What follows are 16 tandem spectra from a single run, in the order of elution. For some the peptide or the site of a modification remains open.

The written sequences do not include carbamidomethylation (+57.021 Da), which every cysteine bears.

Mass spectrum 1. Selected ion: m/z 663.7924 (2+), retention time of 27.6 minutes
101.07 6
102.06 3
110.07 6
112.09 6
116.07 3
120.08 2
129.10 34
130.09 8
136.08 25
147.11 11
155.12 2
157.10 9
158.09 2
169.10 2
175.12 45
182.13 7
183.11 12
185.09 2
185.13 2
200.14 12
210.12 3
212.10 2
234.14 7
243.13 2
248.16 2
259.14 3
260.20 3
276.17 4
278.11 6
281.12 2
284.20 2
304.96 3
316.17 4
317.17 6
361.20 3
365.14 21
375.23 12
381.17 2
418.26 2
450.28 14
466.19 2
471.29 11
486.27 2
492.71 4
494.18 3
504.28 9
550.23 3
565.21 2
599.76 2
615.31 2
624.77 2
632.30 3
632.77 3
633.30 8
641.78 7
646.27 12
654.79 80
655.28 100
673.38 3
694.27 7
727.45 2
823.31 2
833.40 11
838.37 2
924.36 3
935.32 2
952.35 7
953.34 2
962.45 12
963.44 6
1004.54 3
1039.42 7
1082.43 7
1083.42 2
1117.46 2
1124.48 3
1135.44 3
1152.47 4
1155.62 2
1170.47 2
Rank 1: QVDEAEEEVTR + a sodium ion in place of a proton (+21.982 Da) (site open), probability 0.90
From protein: Myosin motor domain-containing protein (DPMN_026642, A0A9D4RDQ0)
Assignments: precursor-NH3(2+) (655.28), precursor-H2O(2+) (654.79), y1 (175.12), b3 (365.14), y8 (962.45), y3 (375.23), a2 (200.14), y7 (833.40), y4 (504.28), b6 (694.27), b8 (952.35), y9-NH3 (1082.43), imm. R-NH3 (112.09), a1 (101.07), y2 (276.17), b10 (1152.47), a8 (924.36), b4 (494.18), y2-NH3 (259.14), b10-NH3 (1135.44), imm. E (102.06), y9(2+) (550.23), b2-H2O (210.12), y5-H2O (615.31), b8-NH3 (935.32), y10(2+) (599.76), a4 (466.19), b7 (823.31), b5 (565.21), y4-H2O (486.27), y1-NH3 (158.09)

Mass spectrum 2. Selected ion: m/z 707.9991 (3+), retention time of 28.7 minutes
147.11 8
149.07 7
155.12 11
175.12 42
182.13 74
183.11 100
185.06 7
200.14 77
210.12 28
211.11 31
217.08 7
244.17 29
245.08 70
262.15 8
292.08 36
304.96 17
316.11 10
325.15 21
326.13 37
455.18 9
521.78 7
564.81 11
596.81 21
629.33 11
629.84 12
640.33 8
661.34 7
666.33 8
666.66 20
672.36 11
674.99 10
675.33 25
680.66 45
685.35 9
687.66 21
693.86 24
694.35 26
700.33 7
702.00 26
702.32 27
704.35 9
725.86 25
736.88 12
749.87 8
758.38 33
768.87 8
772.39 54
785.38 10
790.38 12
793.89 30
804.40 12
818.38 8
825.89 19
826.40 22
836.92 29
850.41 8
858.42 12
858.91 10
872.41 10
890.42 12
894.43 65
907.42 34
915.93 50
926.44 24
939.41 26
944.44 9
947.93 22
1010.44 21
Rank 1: QVDEAEEEVTRM[+15.9949]NTQK[+43.0058]R, probability 0.75
Assignments: a2 (200.14), y15-CH4SO(2+) (915.93), y1 (175.12), b3-NH3 (326.13), y12-CH4SO(2+) (758.38), b2-NH3 (211.11), y13-CH4SO(2+) (793.89), b2-H2O (210.12), precursor-NH3(3+) (702.32), precursor-H2O(3+) (702.00), y15-NH3(2+) (939.41), y11(2+) (725.86), y11-CH4SO(2+) (693.86), y15(2+) (947.93), y13(2+) isotope (826.40), b3-H2O (325.15), y9(2+) (596.81), y13(2+) (825.89), y12(2+) (790.38), y14-CH4SO(2+) (858.42), y14(2+) (890.42), y9-CH4SO(2+) (564.81), int. DEA (316.11), b4-NH3 (455.18), y6-H2O (818.38), y10(2+) (661.34)

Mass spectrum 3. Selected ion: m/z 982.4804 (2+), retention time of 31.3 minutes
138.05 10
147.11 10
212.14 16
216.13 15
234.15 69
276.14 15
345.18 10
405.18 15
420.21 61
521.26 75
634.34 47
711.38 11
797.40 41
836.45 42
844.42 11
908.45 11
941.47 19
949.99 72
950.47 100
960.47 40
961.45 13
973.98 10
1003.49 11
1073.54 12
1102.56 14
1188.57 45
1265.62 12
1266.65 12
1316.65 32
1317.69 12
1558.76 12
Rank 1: M[+15.9949]KENQKDIYYITGESK selected as M+1, probability 0.99
PTMs: oxidation on M1
Chemical formula: C85H135N21O30S
Backbone bonds with an ion: 13 of 15
From protein: Histidine kinase/HSP90-like ATPase domain-containing protein (DPMN_094843, A0A9D4L5F0)
Assignments: y5 (521.26), y2 (234.15), y4 (420.21), y6 (634.34), y10 (1188.57), y7 (797.40), y8 (960.47), y11 (1316.65), b2-CH4SO (212.14), b3 (405.18), b2 (276.14), y2-H2O (216.13), y9 (1073.54), b10-CH4SO (1265.62), y13 (1558.76), y14(2+) (844.42), b8 (1003.49), y15(2+) (908.45), y1 (147.11), y3-H2O (345.18)

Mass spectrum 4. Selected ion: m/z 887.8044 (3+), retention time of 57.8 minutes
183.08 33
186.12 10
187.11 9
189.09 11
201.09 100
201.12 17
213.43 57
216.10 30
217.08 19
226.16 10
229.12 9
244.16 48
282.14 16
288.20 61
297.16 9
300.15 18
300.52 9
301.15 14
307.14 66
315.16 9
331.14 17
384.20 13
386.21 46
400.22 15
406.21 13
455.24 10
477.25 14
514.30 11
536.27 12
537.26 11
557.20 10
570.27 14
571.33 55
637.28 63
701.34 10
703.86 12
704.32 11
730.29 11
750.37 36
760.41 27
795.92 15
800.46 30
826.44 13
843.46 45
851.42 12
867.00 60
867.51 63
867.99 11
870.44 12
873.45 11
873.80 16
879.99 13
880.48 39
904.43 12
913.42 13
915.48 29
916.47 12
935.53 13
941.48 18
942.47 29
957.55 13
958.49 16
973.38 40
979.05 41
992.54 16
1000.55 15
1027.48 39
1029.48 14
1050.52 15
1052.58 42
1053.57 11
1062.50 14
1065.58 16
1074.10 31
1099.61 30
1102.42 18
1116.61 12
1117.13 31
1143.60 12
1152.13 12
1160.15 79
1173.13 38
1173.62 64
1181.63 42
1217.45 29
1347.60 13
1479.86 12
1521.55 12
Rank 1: unidentified

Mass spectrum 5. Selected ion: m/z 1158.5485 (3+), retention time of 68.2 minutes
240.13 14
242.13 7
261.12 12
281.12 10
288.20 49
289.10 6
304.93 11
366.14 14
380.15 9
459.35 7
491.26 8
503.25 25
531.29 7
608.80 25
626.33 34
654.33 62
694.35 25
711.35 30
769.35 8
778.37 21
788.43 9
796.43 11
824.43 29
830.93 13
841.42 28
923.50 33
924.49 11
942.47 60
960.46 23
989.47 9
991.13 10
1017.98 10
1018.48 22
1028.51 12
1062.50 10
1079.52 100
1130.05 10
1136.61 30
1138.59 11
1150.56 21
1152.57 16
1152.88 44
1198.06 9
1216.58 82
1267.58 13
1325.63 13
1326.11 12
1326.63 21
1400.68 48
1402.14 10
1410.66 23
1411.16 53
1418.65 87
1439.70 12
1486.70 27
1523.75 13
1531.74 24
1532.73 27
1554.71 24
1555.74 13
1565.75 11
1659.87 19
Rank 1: YPIE[+14.0157]HGIVTNWDDMEKIW[+15.9949]HHTFYNELR, probability 0.85
PTMs: methylation on E4 and oxidation on W18
Chemical formula: C160H225N41O45S
Backbone bonds with an ion: 18 of 26
Assignments: y8 (1079.52), y10 (1418.65), y9 (1216.58), b5 (654.33), y7 (942.47), y22(2+) isotope (1411.16), y2 (288.20), precursor-NH3(3+) (1152.88), a5 (626.33), b8 (923.50), b6 (711.35), b7 (824.43), y6 (841.42), y11 isotope (1532.73), y9(2+) (608.80), y5 (694.35), y11 (1531.74), b13 (1554.71), y14(2+) (960.46), y22(2+) (1410.66), y15(2+) isotope (1018.48), y12 (1659.87), precursor-H2O(3+) (1152.57), y19-NH3(2+) (1267.58), y20(2+) (1325.63), b2 (261.12), b12 (1439.70), b17(2+) (1028.51), a7 (796.43), b10 (1138.59), int. E[+14.0157]H (281.12), y8-NH3 (1062.50), y22-NH3(2+) (1402.14), y15(2+) (1017.98), b19(2+) (1198.06), int. PIE[+14.0157]H (491.26), b13-NH3(2+) (769.35), y4 (531.29)

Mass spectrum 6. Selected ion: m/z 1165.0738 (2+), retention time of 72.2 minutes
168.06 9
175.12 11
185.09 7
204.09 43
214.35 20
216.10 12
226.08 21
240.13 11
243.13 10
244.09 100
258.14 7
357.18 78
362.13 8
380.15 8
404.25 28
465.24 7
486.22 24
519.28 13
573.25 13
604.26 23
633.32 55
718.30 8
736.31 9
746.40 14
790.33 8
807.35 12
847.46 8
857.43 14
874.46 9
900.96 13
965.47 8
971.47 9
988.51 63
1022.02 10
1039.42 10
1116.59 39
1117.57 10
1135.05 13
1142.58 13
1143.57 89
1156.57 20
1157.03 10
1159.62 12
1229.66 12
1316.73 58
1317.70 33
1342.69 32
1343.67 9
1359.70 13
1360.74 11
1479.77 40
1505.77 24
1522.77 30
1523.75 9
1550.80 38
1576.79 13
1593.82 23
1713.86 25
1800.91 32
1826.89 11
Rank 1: NELESYAYSLK[+43.0058]NQINDKEK, probability 0.90
PTMs: carbamylation on K11
Chemical formula: C100H157N27O37
Backbone bonds with an ion: 14 of 18
From protein: Uncharacterized protein (DPMN_156142, A0A9D4FP92)
Assignments: b2 (244.09), b3 (357.18), y8 (988.51), y5 (633.32), y11-NH3 (1342.69), y12 (1522.77), y3 (404.25), b4 (486.22), y12-NH3 (1505.77), y13 (1593.82), b2-H2O (226.08), precursor-NH3(2+) (1156.57), y7-NH3 (857.43), y6 (746.40), y11 (1359.70), y9-NH3 (1142.58), y4 (519.28), y13-NH3 (1576.79), b5 (573.25), a2 (216.10), y9 (1159.62), b7 (807.35), y15-NH3 (1826.89), int. EL (243.13), b9-H2O (1039.42), y7 (874.46), y8-NH3 (971.47), b6 (736.31), b6-H2O (718.30), b7-NH3 (790.33), y2-H2O (258.14)

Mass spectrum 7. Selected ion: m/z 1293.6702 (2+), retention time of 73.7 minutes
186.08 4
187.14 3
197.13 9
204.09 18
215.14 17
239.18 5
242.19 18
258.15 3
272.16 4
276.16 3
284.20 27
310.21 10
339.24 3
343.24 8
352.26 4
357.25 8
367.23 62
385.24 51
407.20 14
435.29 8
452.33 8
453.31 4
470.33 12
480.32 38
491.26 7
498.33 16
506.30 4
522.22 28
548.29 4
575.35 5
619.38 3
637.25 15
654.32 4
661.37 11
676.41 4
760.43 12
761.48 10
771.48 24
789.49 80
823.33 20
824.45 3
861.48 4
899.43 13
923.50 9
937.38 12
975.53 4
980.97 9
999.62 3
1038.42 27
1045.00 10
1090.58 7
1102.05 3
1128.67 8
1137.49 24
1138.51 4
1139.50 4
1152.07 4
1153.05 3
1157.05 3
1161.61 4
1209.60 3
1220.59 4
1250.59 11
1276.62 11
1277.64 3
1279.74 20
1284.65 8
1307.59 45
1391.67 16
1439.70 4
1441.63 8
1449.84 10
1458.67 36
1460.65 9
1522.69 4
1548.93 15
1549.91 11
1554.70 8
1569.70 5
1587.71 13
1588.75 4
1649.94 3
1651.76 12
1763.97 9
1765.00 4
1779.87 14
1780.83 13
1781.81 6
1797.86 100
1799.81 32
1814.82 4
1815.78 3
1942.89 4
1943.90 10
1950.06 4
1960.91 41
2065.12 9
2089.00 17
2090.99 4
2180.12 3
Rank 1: unassigned

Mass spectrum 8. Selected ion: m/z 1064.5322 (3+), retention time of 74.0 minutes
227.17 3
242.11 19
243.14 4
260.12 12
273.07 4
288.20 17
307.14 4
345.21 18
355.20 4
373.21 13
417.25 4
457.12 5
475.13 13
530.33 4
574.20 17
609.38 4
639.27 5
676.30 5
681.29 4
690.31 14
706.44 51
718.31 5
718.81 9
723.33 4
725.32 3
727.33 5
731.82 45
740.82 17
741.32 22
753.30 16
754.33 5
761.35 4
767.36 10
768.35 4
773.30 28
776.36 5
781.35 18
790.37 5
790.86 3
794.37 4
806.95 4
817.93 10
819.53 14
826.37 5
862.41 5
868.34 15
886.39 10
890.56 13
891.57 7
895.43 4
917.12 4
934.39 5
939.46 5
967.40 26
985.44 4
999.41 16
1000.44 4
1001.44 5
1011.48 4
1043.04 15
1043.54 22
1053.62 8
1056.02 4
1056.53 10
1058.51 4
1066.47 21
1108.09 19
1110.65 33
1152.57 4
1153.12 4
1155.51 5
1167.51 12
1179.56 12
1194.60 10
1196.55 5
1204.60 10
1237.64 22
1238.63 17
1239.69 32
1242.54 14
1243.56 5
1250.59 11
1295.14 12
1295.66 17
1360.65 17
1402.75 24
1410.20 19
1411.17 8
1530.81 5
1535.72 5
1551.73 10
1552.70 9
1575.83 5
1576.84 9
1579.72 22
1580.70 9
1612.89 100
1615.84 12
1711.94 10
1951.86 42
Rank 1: TTGIVMDSGDGVSHTVPIYEGYALPHAILR with a sodium ion in place of a proton (+21.982 Da); the site is not settled, probability 0.90
Assignments: y14 (1612.89), y6 (706.44), b15-H2O(2+) (731.82), y10 (1110.65), y11 (1239.69), y12 (1402.75), b15(2+) isotope (741.32), y23(2+) (1237.64), b16 (1579.72), y26(2+) (1410.20), b3-H2O (242.11), y6-NH3(2+) (345.21), b16-H2O(2+) (781.35), b26(2+) (1360.65), y2 (288.20), b15(2+) (740.82), b10 (999.41), b13 (1242.54), y7 (819.53), b14(2+) (690.31), b4 (373.21), y8 (890.56), b3 (260.12), y24(2+) (1295.14), y15 (1711.94), y9 (1053.62), b24(2+) (1243.56), b12 (1155.51), b9 (862.41), y5 (609.38), b4-H2O (355.20), b18(2+) (895.43), b14-H2O(2+) (681.29), precursor-H2O(3+) (1058.51), y14(2+) (806.95), int. IL (227.17)

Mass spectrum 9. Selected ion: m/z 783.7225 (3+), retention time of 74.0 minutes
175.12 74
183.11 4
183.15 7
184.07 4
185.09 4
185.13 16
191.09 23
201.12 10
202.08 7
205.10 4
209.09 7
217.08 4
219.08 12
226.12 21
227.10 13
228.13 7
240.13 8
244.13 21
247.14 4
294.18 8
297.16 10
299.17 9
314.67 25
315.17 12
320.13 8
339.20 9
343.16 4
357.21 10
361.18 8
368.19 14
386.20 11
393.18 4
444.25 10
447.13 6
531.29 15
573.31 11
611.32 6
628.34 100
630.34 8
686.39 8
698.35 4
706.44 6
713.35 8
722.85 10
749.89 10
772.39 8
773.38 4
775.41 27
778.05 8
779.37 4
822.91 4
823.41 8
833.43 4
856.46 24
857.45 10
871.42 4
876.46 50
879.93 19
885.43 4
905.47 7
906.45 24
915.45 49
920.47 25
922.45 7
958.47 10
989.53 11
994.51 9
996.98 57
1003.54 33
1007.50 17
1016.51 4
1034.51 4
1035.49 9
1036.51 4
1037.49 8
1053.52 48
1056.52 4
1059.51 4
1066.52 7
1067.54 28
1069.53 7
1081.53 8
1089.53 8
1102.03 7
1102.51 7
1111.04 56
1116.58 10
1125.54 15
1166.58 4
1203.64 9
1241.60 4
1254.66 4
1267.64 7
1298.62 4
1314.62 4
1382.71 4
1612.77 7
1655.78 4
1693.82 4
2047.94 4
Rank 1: not identified

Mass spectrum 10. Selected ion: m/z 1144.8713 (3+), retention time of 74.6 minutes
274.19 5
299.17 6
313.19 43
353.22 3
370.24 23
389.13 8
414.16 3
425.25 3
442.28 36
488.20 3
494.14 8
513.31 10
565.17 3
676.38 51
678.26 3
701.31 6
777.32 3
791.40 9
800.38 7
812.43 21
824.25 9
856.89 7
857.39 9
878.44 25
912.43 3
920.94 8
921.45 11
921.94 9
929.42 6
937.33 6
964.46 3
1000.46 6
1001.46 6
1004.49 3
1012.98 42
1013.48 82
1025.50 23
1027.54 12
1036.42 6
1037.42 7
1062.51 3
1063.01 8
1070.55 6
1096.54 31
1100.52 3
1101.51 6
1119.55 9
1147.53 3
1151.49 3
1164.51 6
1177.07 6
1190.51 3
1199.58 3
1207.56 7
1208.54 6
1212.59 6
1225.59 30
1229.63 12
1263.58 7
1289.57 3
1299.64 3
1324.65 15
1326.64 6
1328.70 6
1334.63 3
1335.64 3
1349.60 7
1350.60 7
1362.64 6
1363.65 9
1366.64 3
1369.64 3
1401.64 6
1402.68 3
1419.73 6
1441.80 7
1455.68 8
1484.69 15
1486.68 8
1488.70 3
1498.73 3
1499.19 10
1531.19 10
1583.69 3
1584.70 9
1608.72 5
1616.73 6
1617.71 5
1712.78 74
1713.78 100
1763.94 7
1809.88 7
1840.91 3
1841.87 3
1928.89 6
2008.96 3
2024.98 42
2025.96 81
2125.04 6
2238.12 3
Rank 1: VVKSGDACMADLVPFKPMCVEAFSDYAPLGR selected as M+2, probability 0.90
PTMs: only the fixed ones
Chemical formula: C151H236N38O45S4
Backbone bonds with an ion: 13 of 30
From protein: Elongation factor 1-alpha (Q9U5V4)
Assignments: y15 isotope (1713.78), y15 (1712.78), y6 (676.38), y4 (442.28), y10 (1096.54), y11 (1225.59), y8 (878.44), y9 (1025.50), y13 (1484.69), y12 (1324.65), y5 (513.31), y15(2+) isotope (857.39), y7 (791.40), int. PMC (389.13), b27-NH3(2+) (1486.68), y16(2+) (920.94), y15(2+) (856.89), y11-H2O (1207.56), y29(2+) (1616.73), b10-H2O (1001.46), y4-NH3 (425.25), y16-NH3(2+) (912.43), int. PMCV (488.20)

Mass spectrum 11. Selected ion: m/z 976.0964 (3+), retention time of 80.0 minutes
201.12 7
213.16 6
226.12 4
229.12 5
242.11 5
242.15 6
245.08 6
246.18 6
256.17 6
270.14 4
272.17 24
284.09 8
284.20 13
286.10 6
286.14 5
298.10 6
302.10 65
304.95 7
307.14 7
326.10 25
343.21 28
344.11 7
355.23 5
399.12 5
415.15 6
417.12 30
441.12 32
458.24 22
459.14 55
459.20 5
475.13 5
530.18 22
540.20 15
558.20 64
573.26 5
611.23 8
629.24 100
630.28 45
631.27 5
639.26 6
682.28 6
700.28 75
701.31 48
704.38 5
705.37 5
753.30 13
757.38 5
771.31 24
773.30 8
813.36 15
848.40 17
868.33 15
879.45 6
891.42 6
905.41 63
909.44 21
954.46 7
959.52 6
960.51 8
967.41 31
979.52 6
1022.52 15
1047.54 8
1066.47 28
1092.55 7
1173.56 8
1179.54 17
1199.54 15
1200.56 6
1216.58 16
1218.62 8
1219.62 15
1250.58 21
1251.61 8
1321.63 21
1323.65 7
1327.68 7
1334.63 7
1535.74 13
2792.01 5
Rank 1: DDSDFPPIVLDN[+0.9840]GSGMCKAGFAGDDAPR selected as M+1, probability 0.90
PTMs: deamidation on N12
Chemical formula: C123H185N33O46S2
Backbone bonds with an ion: 9 of 27
From protein: Actin (DPMN_090914, A0A9D4L0N4)
Assignments: y9 (905.41), y7 (701.31), y6 (630.28), y3 (343.21), y2 (272.17), y4 (458.24), y8 (848.40), y23(2+) (1173.56), y5 (573.26)

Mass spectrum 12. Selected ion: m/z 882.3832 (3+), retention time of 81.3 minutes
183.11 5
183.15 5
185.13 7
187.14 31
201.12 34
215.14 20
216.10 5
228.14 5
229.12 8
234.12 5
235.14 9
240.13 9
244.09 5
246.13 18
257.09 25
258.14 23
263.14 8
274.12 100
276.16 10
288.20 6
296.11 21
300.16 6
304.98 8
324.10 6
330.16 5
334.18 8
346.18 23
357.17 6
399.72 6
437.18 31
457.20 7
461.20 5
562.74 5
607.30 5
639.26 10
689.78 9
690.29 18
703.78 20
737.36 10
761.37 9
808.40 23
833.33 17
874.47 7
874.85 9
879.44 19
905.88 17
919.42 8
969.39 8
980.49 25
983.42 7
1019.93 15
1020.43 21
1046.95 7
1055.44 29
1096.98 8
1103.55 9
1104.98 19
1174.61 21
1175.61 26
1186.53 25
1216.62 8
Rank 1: LCYVALDFEQEMQTAASSSSLEK with a calcium ion in place of two protons (+37.947 Da) (unlocalised), probability 0.40
Assignments: b2 (274.12), int. SL (201.12), b3 (437.18), y19(2+) (1055.44), y10 (980.49), y21(2+) (1186.53), y2-H2O (258.14), y8 (808.40), int. CY-CO (296.11), b8 (1020.43), y20(2+) (1104.98), y9 (879.44), a2 (246.13), y18(2+) (1019.93), y2 (276.16), y7 (737.36), int. YV-CO (235.14), int. YV (263.14), int. YVA (334.18), y19-NH3(2+) (1046.95), int. AL (185.13), int. CY (324.10), b5 (607.30), int. SL-H2O (183.11)

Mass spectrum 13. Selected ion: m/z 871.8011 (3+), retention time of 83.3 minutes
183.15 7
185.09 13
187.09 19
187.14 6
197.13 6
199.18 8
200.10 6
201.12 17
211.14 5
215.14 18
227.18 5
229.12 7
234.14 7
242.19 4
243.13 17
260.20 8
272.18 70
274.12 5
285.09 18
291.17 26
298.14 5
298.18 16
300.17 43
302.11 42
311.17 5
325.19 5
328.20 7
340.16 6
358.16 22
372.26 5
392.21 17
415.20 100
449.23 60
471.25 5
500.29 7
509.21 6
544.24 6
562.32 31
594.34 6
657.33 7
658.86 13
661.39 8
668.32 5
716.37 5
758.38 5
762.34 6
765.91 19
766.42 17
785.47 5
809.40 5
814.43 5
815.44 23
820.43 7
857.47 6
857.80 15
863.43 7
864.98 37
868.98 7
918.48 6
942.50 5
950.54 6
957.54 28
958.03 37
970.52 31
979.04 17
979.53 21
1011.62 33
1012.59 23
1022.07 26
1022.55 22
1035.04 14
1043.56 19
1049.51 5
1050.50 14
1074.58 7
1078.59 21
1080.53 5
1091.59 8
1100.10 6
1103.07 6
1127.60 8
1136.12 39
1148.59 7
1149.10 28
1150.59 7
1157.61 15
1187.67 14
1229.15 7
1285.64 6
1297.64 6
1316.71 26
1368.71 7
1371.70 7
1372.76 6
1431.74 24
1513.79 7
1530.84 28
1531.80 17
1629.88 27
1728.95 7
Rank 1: IWDLEGK[+43.0058]VVVDELRQEVIGTGSK, probability 0.90
PTMs: carbamylation on K7
Chemical formula: C115H189N31O38
Backbone bonds with an ion: 18 of 22
From protein: Small ribosomal subunit protein RACK1 (DPMN_025472, A0A9D4LPD0)
Assignments: b3 (415.20), a2 (272.18), y5 (449.23), b2 (300.17), int. WD (302.11), y16(2+) (864.98), y6 (562.32), y18-NH3(2+) (970.52), y21-NH3(2+) (1149.10), y15 (1629.88), y3 (291.17), y12 (1316.71), y13 (1431.74), y15(2+) (815.44), y19(2+) (1043.56), y14(2+) (765.91), int. LE-CO (215.14), int. LE (243.13), int. DL-CO (201.12), y4 (392.21), y18(2+) (979.04), y21(2+) (1157.61), y11 (1187.67), y19-NH3(2+) (1035.04), y12(2+) (658.86), y7 (661.39), y20-NH3(2+) (1091.59), y16 (1728.95), y10 (1074.58), y14-NH3 (1513.79), int. DL (229.12), y2 (234.14), b5 (657.33), int. GK[+43.0058]V (328.20), int. WDLE (544.24), b19-NH3(2+) (1103.07), y9 (918.48), y11(2+) (594.34), y20(2+) (1100.10), y13(2+) (716.37), int. LEGK[+43.0058] (471.25)

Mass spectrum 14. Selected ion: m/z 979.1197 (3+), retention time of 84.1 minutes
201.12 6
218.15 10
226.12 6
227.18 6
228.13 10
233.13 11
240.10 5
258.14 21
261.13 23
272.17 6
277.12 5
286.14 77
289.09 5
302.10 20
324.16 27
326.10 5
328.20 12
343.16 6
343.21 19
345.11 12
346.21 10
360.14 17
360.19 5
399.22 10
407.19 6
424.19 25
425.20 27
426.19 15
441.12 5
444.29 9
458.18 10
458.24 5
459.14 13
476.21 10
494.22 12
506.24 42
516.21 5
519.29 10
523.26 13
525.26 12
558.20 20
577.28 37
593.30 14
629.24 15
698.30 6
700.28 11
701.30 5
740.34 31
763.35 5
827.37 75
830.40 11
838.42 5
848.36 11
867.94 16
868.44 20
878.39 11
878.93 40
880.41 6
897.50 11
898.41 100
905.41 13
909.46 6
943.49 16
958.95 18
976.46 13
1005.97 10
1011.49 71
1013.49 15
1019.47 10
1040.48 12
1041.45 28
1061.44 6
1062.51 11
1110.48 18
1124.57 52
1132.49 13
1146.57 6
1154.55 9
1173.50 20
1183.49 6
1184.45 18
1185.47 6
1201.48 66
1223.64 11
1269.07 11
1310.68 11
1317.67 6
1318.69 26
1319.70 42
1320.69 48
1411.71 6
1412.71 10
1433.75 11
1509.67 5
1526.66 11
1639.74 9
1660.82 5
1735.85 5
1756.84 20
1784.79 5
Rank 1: DGILNDDIYCPPETSVLLASYACQAK and a sodium ion in place of a proton (+21.982 Da), position not fixed by the fragments, probability 0.90
From protein: FERM domain-containing protein (DPMN_055454, A0A9D4CQT9)
Assignments: y8 (898.41), b3 (286.14), y7 (827.37), y9 (1011.49), y10 (1124.57), y4 (506.24), y16(2+) (878.93), y5 (577.28), y6 (740.34), a3 (258.14), y16 (1756.84), y17(2+) (958.95), int. ACQ (360.14), y18(2+) (1040.48), int. NDD (345.11), y3-H2O (328.20), y15(2+) (830.40), y22(2+) (1269.07), y12 (1310.68), y11 (1223.64), y2 (218.15), int. LNDD (458.18), y3 (346.21), b9 (1019.47), int. LN (228.13), b4 (399.22), y20(2+) (1154.55), int. IL (227.18), y13 (1411.71), y2-NH3 (201.12), y8-H2O (880.41), int. LND (343.16), int. CQ (289.09)

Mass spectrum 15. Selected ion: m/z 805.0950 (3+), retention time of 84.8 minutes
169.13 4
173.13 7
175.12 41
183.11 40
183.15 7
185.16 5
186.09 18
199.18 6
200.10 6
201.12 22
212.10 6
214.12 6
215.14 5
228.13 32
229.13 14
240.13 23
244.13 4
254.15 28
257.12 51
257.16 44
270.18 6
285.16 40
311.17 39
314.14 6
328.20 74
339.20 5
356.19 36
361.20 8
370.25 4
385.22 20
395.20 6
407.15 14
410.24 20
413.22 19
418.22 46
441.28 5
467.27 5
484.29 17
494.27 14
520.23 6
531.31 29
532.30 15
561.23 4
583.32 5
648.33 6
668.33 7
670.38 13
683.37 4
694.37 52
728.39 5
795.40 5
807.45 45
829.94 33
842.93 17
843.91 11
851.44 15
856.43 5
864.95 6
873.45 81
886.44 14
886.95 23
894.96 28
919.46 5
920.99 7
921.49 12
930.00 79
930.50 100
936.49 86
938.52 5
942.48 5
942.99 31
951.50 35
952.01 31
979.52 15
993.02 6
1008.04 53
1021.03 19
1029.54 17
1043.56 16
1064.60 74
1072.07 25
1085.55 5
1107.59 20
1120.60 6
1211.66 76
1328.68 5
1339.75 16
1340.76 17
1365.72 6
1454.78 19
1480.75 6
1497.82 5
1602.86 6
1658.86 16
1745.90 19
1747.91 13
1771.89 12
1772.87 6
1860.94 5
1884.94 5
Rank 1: not identified

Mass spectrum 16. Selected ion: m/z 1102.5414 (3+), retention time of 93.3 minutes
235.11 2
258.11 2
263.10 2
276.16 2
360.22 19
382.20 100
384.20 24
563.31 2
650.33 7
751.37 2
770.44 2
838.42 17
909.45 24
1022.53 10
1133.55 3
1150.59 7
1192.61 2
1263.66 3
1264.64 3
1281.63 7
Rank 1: DIK[+43.0058]EKLCYVALDFEQEMQIASTSSSLEK, probability 0.20; alternatively DIKEK[+43.0058]LCYVALDFEQEMQIASTSSSLEK, probability 0.20
Assignments (top candidate): b3-H2O (382.20), y9 (909.45), y8 (838.42), y10 (1022.53), y11 (1150.59), y12 (1281.63), y6 (650.33), b10 (1263.66), y11-NH3 (1133.55), int. EQ (258.11), y7 (751.37), b9 (1192.61), b6 (770.44), y2 (276.16), y5 (563.31)

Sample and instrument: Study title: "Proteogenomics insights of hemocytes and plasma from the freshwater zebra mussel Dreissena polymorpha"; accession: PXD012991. In terms of species, the sample is from Dreissena polymorpha. Enzymatic digestion was performed using trypsin. The spectra were recorded on Q Exactive.